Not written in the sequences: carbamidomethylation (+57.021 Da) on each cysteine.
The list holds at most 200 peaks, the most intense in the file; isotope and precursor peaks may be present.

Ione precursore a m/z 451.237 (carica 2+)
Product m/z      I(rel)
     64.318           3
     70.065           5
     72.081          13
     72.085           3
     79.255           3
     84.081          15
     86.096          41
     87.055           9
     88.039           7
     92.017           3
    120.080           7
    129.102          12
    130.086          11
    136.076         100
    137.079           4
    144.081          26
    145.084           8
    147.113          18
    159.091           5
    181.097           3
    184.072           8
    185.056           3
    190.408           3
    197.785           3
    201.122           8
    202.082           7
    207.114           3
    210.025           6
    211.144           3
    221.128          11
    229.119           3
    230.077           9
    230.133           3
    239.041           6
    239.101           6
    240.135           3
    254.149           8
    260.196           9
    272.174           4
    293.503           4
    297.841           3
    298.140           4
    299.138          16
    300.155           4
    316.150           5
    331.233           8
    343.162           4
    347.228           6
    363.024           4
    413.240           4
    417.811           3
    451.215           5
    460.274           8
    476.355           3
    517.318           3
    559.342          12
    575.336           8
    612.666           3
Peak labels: none made
Suggested sequence: unknown

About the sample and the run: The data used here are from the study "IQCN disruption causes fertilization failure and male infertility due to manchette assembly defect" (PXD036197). Derived from Mus musculus. The study examines how loss of the IQ-motif protein IQCN causes sperm head defects and fertilization failure. Calmodulin was immunoprecipitated from testes of wild-type and Iqcn knockout mice (two per group) and co-precipitated proteins were quantified label-free by LC-MS to find calmodulin-binding proteins altered by IQCN loss. Sample details: strain: C57BL/6J; material: testis; time: 8 weeks of age; extract: calmodulin immunoprecipitation eluate. Digestion of the proteins employed trypsin. MS used: Q Exactive HF. These are deconvoluted peaks, so an ion of higher charge, the precursor included, can appear at its 1+ m/z.